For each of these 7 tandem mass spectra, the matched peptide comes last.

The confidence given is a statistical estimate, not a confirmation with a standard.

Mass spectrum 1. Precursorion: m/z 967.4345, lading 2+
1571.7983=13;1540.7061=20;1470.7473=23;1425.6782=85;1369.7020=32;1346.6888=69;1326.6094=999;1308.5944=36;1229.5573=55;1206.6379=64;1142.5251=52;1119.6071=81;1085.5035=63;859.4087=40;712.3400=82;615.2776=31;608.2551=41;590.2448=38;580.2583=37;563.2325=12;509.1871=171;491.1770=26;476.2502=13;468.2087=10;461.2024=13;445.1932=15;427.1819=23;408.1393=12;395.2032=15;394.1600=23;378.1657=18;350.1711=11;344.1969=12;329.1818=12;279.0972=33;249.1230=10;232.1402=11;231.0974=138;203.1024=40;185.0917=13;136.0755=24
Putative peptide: TEYDVPSGPEFPGYYGR
Confidence: high
Runners-up: none
Chemical formula: C89H120N20O29
Bonds covered: 11 of 16
Observed mass: 1932.854 Da
Assigned peaks: y2 +GR (232.14), y3 +Y (395.20), y6 +PGY (712.34), y7 +F (859.41), y9 +PE (1085.50), y10 +G (1142.53), y11 +S (1229.56), y12 +P (1326.61), y13 +V (1425.68), y14 +D (1540.71), b2 +TE (231.10), b3 +Y (394.16), b4 +D (509.19), b5 +V (608.26), y12-H2O (1308.59), b4-H2O (491.18), b5-H2O (590.24), a2 (203.10), a5 (580.26), internal-PS (185.09), internal-YD (279.10), internal-YDV (378.17), internal-EYD (408.14), internal-PSGPE (468.21), internal-PSGPEF (615.28), immonium Y (136.08)

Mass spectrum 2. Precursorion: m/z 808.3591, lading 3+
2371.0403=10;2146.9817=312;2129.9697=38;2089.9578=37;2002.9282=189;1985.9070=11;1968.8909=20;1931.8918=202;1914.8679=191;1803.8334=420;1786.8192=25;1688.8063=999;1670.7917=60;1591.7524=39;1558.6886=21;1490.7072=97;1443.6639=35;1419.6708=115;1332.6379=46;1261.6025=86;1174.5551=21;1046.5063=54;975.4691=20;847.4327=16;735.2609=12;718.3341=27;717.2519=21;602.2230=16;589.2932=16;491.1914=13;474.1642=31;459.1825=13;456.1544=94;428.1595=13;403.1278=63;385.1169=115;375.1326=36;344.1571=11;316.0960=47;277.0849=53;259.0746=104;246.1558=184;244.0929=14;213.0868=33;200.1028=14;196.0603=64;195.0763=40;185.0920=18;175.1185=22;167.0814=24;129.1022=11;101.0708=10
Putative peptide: EM[Oxidation]GSAQDPTASASQAEKEEVDAR
Confidence: high
Runners-up: none
Chemical formula: C95H155N29O43S
Bonds covered: 17 of 22
Observed mass: 2422.055 Da
Assigned peaks: y1 +R (175.12), y2 +A (246.16), y5 +EVD (589.29), y6 +E (718.33), y8 +EK (975.47), y9 +A (1046.51), y11 +SQ (1261.60), y12 +A (1332.64), y13 +S (1419.67), y14 +A (1490.71), y15 +T (1591.75), y16 +P (1688.81), y17 +D (1803.83), y18 +Q (1931.89), y19 +A (2002.93), y20 +S (2089.96), y21 +G (2146.98), b2 +EM[Oxidation] (277.08), b7 (735.26), y3-NH3 (344.16), y16-H2O (1670.79), y17-NH3 (1786.82), y18-NH3 (1914.87), y19-NH3 (1985.91), y21-NH3 (2129.97), b2-CH4SO (213.09), b2-H2O (259.07), b3-H2O (316.10), b4-H2O (403.13), b5-H2O (474.16), b6-H2O (602.22), b7-H2O (717.25), internal-AQ (200.10), internal-QD (244.09), immonium Q (101.07)

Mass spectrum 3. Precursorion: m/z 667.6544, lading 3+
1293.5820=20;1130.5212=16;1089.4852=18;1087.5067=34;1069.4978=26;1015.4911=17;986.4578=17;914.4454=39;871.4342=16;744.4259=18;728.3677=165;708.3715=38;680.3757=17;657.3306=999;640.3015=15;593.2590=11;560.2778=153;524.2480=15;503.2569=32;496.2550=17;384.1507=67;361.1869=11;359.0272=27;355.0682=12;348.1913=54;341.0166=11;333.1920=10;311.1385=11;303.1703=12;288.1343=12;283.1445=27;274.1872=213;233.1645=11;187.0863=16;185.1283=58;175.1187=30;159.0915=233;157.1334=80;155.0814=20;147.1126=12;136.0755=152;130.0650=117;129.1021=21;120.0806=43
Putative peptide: ALYFGGVYDTWAPGGGDVR
Confidence: high
Runners-up: none
Chemical formula: C93H129N23O27
Bonds covered: 12 of 18
Observed mass: 1999.941 Da
Assigned peaks: y1 +R (175.12), y2 +V (274.19), y5 +GGD (503.26), y6 +G (560.28), y7 +P (657.33), y8 +A (728.37), y9 +W (914.45), y10 +T (1015.49), y11 +D (1130.52), y12 +Y (1293.58), b2 +AL (185.13), b3 +Y (348.19), b7 (708.37), b8 +Y (871.43), b9 +D (986.46), b10 +T (1087.51), y7-NH3 (640.30), b10-H2O (1069.50), a2 (157.13), a7 (680.38), internal-PG (155.08), internal-YF-CO (283.14), internal-TW (288.13), internal-YF (311.14), internal-FGGV (361.19), internal-PGGGD (384.15), immonium F (120.08), immonium Y (136.08), immonium W (159.09)

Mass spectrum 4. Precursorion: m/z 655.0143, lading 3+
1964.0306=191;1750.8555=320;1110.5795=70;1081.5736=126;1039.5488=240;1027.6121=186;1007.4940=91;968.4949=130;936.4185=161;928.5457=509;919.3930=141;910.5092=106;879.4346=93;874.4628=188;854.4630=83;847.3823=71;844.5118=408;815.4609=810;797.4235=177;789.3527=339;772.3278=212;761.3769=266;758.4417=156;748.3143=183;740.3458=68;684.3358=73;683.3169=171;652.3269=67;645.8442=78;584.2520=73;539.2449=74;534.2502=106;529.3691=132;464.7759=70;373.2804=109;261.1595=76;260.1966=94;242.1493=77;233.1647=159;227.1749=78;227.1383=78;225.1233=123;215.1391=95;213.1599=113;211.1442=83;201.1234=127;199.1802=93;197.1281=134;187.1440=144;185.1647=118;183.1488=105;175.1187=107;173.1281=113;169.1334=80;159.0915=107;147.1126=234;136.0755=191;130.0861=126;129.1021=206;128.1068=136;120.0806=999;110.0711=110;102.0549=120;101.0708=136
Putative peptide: FINDNQGFVLGNDGVLLK
Confidence: high
Runners-up: none
Chemical formula: C89H139N23O27
Bonds covered: 10 of 17
Observed mass: 1962.021 Da
Assigned peaks: y1 +K (147.11), y2 +L (260.20), y3 +L (373.28), y3++ (187.14), y5 +GV (529.37), y7 +ND (758.44), y8 +G (815.46), y9 +L (928.55), y9++ (464.78), y10 +V (1027.61), b2 +FI (261.16), b7 (789.35), b8 +F (936.42), y1-H2O (129.10), y1-NH3 (130.09), b7-NH3 (772.33), b8-NH3 (919.39), a2 (233.16), internal-VL-CO (185.16), internal-LL-CO (199.18), internal-VL (213.16), internal-LL (227.17), immonium Q (101.07), immonium F (120.08)

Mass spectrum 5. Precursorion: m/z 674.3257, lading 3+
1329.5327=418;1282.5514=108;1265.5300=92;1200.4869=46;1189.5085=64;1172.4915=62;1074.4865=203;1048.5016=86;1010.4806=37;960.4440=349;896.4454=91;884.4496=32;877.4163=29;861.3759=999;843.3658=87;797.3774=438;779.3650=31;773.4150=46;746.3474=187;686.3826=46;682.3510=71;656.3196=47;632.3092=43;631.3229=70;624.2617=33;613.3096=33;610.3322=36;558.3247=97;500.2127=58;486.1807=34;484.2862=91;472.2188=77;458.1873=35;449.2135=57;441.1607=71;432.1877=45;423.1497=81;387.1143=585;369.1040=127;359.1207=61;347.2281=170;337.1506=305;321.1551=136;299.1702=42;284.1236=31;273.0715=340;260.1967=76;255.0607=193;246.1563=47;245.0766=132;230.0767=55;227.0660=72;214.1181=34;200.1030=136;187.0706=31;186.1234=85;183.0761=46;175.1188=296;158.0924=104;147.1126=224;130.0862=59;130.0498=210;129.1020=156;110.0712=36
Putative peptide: EESRGNEDHVTSIKTYR
Confidence: fairly high
Runners-up: none
Chemical formula: C83H133N27O32
Bonds covered: 4 of 16
Observed mass: 2019.955 Da
Assigned peaks: y1 +R (175.12), y8++ (484.29), y10++ +DH (610.33), b6++ (337.15), y1-NH3 (158.09), y2-NH3 (321.16), immonium H (110.07)

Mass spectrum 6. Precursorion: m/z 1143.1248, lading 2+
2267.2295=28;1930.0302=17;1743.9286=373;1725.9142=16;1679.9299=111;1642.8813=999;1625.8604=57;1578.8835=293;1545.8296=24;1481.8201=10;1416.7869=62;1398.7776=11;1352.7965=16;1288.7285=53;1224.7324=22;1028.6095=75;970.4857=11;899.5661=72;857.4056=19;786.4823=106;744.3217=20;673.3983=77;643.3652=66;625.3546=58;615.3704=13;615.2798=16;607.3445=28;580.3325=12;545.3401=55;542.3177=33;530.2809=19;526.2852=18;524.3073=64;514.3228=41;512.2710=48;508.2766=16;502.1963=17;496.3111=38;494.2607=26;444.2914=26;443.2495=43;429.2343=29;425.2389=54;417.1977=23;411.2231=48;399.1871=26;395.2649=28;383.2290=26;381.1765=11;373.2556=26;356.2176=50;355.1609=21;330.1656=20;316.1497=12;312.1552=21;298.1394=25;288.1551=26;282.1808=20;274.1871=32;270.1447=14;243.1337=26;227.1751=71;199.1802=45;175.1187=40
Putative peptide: ILESVTPEQM[Oxidation]LEILQTAVVR
Confidence: high
Runners-up: none
Chemical formula: C100H173N25O33S
Bonds covered: 17 of 19
Observed mass: 2284.235 Da
Assigned peaks: y1 +R (175.12), y2 +V (274.19), y3 +V (373.26), y4 +A (444.29), y5 +T (545.34), y6 +Q (673.40), y7 +L (786.48), y8 +I (899.57), y9 +E (1028.61), y11 +M[Oxidation]L (1288.73), y12 +Q (1416.79), y13 +E (1545.83), y14 +P (1642.88), y15 +T (1743.93), y17 +SV (1930.03), b2 +IL (227.18), b3 +E (356.22), b4 +S (443.25), b5 +V (542.32), b6 +T (643.37), y11-CH4SO (1224.73), y12-CH4SO (1352.80), y12-H2O (1398.78), y14-CH4SO (1578.88), y14-NH3 (1625.86), y15-CH4SO (1679.93), y15-H2O (1725.91), b4-H2O (425.24), b5-H2O (524.31), b6-H2O (625.35), a2 (199.18), a5 (514.32), a6 (615.37), internal-LE (243.13), internal-SVT-H2O (270.14), internal-SVT (288.16), internal-ESV-H2O (298.14), internal-LES-H2O (312.16), internal-ESV (316.15), internal-LES (330.17), internal-PEQ (355.16), internal-ESVT (417.20), internal-LESV (429.23), internal-PEQM[Oxidation] (502.20), internal-PEQM[Oxidation]L (615.28), internal-PEQM[Oxidation]LE (744.32)

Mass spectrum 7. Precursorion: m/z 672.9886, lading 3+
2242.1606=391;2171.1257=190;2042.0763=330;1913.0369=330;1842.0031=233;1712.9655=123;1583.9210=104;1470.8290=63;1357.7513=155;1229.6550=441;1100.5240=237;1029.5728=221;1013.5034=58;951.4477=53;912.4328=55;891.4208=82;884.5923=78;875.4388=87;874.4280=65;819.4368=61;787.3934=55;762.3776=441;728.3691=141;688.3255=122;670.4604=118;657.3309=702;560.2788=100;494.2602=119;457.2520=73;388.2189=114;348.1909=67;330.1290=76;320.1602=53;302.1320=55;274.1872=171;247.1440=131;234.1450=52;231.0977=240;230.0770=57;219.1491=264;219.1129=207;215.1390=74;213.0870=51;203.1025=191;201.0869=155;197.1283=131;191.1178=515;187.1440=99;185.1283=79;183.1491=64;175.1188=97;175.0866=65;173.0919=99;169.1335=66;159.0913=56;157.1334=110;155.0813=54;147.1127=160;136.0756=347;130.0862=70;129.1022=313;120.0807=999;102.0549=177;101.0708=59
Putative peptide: LYQEFVESFSVDNAPGSK
Confidence: fairly high
Runners-up: none
Chemical formula: C91H133N21O31
Bonds covered: 6 of 17
Observed mass: 2015.944 Da
Assigned peaks: y1 +K (147.11), y2 +S (234.15), y4 +PG (388.22), y7 +DNA (688.33), y8 +V (787.39), y9 +S (874.43), y1-H2O (129.10), y1-NH3 (130.09), b6-H2O (762.38), b7-H2O (891.42), internal-SVD (302.13), immonium Q (101.07), immonium E (102.05), immonium F (120.08), immonium Y (136.08)

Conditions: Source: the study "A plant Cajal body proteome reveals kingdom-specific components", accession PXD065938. Source organism: Nicotiana benthamiana. Digestion was done with trypsin. The peak lists were processed by MaxQuant, which moves fragments of known charge to their 1+ m/z.